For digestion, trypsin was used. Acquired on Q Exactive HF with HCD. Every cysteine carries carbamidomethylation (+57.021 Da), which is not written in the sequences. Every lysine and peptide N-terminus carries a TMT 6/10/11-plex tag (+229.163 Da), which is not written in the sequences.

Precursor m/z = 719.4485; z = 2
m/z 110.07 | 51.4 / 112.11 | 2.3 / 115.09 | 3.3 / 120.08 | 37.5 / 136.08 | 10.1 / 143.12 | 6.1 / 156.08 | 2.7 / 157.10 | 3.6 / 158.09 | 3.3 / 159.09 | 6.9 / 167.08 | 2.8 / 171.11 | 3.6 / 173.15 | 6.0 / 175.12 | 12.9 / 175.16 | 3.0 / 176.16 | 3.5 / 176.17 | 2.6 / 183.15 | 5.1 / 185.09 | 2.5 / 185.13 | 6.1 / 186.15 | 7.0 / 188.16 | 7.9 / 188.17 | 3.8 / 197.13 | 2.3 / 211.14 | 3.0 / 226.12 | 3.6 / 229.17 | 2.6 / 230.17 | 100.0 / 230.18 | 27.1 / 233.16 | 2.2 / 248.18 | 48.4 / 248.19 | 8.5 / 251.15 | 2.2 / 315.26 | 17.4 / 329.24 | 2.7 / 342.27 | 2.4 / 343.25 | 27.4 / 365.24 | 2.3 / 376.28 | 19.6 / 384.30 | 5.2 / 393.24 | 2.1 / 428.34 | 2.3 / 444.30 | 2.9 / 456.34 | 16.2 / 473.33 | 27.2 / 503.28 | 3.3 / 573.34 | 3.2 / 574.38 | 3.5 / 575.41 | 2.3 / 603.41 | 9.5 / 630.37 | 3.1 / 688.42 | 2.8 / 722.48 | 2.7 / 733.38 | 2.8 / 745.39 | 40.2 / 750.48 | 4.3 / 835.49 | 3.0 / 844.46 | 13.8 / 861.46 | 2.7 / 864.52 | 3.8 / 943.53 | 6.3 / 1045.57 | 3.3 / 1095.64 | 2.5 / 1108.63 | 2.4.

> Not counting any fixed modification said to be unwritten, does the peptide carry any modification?
No.

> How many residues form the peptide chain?
Peptide length = 8 residues.

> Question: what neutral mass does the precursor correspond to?
Using (m/z − 1.00728) × 2, the mass is 1436.882 Da.

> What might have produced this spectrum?
ILFFNTPK, probability 0.99

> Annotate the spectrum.
120.08 (F immonium) | 230.17 (tag ion) | 315.26 (a1) | 343.25 (b1) | 376.28 (y1) | 428.34 (a2) | 456.34 (b2) | 473.33 (y2) | 574.38 (y3) | 575.41 (a3) | 603.41 (b3) | 688.42 (y4) | 722.48 (a4) | 750.48 (b4) | 835.49 (y5) | 864.52 (b5) | 1095.64 (y7)